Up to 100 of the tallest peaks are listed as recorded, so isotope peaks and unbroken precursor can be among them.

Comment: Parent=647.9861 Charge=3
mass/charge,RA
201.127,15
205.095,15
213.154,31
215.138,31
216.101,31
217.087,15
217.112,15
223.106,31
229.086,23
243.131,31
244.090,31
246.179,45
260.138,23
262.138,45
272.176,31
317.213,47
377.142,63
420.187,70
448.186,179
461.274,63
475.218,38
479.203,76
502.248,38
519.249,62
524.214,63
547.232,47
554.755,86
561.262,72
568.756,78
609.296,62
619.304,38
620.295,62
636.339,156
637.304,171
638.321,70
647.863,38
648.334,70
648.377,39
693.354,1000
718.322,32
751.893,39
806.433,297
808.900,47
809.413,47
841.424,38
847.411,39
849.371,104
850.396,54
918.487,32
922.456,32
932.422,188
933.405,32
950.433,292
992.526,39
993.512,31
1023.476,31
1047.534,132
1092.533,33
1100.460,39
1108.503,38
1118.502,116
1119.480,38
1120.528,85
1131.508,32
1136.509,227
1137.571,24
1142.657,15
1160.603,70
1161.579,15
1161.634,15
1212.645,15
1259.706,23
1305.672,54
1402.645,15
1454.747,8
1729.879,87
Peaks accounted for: 246.18 = y2 | 317.21 = y3 | 636.34 = y6 | 693.35 = y7 | 806.43 = y8 | 992.53 = y9 | 1305.67 = y12 | 216.10 = b2 | 524.21 = b5 | 637.30 = b6 | 849.37 = b8 | 950.43 = b9 | 1136.51 = b10 | 568.76 = b10^2 | 619.30 = b6-H2O | 932.42 = b9-H2O | 933.41 = b9-NH3 | 1118.50 = b10-H2O | 1119.48 = b10-NH3 | 205.10 = int. GF | 377.14 = int. GGFD
Potential peptides:
- NTNGHLPDTWIGGFDAVK | 99%
Modifications: none
Molecular formula: C87H128N24O27
Precursor mass error: -0.8 ppm
Intensity explained: 56%
Bond coverage: 10 of 17
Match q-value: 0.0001
Organism: Oncorhynchus mykiss
Observed mass: 1940.936 Da
Order taken from the database: N1-T2, N3-H5, P7-D8, G13-D15, V17-K18

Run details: Species: Oncorhynchus mykiss. The sample: material: posterior intestinal mucosa; treatment: mock exposure (sterile tryptic soya broth); time: 3 days post exposure; extract: FASP tryptic digest. Digestion of the proteins employed trypsin. Mass spectrometer used: TripleTOF 5600.